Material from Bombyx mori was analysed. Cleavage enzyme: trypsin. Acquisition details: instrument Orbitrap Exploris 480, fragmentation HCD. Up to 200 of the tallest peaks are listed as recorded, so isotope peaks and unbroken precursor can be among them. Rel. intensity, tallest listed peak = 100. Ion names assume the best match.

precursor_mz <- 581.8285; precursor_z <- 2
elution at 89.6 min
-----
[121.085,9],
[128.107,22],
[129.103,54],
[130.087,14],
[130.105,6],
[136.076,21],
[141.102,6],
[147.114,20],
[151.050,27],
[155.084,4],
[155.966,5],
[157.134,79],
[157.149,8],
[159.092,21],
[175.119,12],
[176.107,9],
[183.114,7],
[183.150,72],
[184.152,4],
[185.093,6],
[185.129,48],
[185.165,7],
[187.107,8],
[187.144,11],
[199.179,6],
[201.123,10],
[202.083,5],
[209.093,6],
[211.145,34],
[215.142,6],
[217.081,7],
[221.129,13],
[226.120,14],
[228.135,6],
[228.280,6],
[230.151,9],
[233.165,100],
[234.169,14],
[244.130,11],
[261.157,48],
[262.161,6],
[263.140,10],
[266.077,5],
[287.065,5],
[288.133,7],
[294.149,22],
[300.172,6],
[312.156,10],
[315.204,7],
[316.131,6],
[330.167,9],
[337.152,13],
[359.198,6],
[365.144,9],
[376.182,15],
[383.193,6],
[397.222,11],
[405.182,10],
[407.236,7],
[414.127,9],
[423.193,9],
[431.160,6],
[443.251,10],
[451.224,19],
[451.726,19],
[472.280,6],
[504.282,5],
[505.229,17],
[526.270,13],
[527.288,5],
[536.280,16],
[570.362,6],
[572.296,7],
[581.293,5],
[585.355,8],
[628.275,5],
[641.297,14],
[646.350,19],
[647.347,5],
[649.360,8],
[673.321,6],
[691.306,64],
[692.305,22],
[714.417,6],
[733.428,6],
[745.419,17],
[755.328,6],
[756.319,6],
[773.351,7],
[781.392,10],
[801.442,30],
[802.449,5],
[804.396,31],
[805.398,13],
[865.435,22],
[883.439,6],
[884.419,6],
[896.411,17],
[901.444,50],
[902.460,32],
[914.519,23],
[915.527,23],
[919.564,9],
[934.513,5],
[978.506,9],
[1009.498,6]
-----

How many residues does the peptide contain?
10 residues.

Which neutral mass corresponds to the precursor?
1161.642 Da, calculated as (m/z − 1.00728) × 2.

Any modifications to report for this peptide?
Yes, the peptide has oxidation on M9.

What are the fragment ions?
147.114 y1 +K, 294.149 y2 +M[Oxidation], 423.193 y3 +E, 536.280 y4 +L, 649.360 y5 +I, 865.435 y7 +SE, 185.129 b2 +AI, 129.103 y1-H2O, 130.087 y1-NH3, 230.151 y2-CH4SO, 405.182 y3-H2O, 472.280 y4-CH4SO, 801.442 y7-CH4SO, 914.519 y8-CH4SO, 157.134 a2, 130.105 y1-H2O 13C, 802.449 y7-CH4SO 13C, 915.527 y8-CH4SO 13C

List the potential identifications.
AIISEILEM[Oxidation]K
P(correct): 0.90

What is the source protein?
malate synthase (A0A8R2CA56), residues 342 to 351 (other genes whose proteins hold it: 1).